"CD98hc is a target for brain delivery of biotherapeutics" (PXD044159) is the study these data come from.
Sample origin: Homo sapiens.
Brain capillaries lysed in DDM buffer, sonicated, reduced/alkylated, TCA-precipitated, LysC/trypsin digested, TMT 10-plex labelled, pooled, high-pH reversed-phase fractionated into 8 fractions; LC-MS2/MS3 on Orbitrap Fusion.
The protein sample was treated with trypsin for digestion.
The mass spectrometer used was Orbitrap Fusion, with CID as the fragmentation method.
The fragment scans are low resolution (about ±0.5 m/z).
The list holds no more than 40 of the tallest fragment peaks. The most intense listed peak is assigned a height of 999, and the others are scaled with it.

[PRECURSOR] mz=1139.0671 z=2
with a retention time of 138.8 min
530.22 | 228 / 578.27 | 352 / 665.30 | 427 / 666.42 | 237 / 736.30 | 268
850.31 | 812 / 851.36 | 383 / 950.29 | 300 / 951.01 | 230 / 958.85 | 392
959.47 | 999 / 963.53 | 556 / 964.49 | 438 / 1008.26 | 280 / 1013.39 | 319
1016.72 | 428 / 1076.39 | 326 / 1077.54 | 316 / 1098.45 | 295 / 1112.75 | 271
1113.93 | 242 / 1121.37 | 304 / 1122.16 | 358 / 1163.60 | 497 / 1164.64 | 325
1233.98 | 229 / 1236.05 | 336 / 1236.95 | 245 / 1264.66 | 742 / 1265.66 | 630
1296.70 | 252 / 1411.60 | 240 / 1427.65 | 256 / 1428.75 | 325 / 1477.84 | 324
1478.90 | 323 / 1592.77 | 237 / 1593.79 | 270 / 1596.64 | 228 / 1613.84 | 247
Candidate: NMDPLNDNVTSLLNASSDK(+229.16) (very strong, 99%)
Chemical formula: C91[13C]4H158N25[15N]O36S
Backbone bonds with an ion: 12 of 18
From protein: Myosin-11 (MYH11, P35749)
Precursor neutral mass: 2276.120 Da
Stretches of unproven order: N1-M2, P4-N6, N8-V9, S17-K19
Assigned peaks: 578.27 -> y3 | 665.30 -> y4 | 736.30 -> y5 | 850.31 -> y6 | 963.53 -> y7 | 1076.39 -> y8 | 1163.60 -> y9 | 1264.66 -> y10 | 1477.84 -> y12 | 1592.77 -> y13 | 959.47 -> y16^2 | 1016.72 -> y17^2 | 1013.39 -> b9 | 1427.65 -> b13 | 666.42 -> y4+i | 851.36 -> y6+i | 964.49 -> y7+i | 1164.64 -> y9+i | 1265.66 -> y10+i | 1478.90 -> y12+i | 1593.79 -> y13+i